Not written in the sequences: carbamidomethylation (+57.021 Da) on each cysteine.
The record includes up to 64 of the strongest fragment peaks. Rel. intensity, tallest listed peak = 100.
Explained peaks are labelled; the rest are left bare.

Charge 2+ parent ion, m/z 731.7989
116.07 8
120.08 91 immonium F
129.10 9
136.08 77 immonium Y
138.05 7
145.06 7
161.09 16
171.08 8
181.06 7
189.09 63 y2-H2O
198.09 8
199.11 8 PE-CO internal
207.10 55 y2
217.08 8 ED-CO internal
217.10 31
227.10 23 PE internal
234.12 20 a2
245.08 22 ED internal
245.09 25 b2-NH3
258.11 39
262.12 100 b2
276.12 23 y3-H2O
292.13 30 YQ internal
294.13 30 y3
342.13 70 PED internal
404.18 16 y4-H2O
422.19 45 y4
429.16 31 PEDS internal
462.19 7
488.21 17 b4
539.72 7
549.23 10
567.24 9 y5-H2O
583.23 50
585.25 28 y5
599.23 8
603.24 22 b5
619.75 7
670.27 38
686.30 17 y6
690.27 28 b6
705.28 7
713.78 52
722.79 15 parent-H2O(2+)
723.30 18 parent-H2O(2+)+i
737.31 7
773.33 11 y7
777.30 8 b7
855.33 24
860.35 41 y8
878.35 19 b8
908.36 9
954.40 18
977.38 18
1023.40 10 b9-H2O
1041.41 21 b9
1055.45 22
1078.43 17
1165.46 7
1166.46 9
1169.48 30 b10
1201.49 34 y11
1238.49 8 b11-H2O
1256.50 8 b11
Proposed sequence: FNPEDSSTYQSTS, confident, 99%
PTMs: none
Molecular formula: C61H87N15O27
Calculated monoisotopic mass: 1461.5896 Da
Intensity explained: 70%
Precursor neutral mass: 1461.583 Da
Order not shown by the fragments: F1-N2, P3-E4, T12-S13

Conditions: The sample is from Homo sapiens. Sample details: material: urine. The fragmentation method was HCD.